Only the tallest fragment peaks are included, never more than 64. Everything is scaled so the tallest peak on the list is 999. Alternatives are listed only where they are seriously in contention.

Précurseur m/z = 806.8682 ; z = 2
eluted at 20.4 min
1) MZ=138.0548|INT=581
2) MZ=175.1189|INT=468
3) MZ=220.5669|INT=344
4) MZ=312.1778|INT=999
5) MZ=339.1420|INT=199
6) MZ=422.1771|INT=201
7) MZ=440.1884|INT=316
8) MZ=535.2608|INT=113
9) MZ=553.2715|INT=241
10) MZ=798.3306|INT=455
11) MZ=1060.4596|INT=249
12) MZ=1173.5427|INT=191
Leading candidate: (cam)-GSHTLYVPNC(cam)DHR - uncertain; else GSH(cam)TLYVPNC(cam)DHR - outside chance
Identified fragments, taking the likeliest candidate: 175.12 = y1, 312.18 = y2, 798.33 = y6, 1060.46 = y8, 1173.54 = y9, 339.14 = b3, 440.19 = b4, 553.27 = b5, 422.18 = b4-H2O, 535.26 = b5-H2O

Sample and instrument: Derived from Equus caballus. Experimental condition: material: synovial fluid; health: osteochondrosis; extract: ProteoMiner low-abundance protein enrichment, on-bead tryptic digest. Proteins were cut into peptides with trypsin. The spectra were recorded on Q Exactive.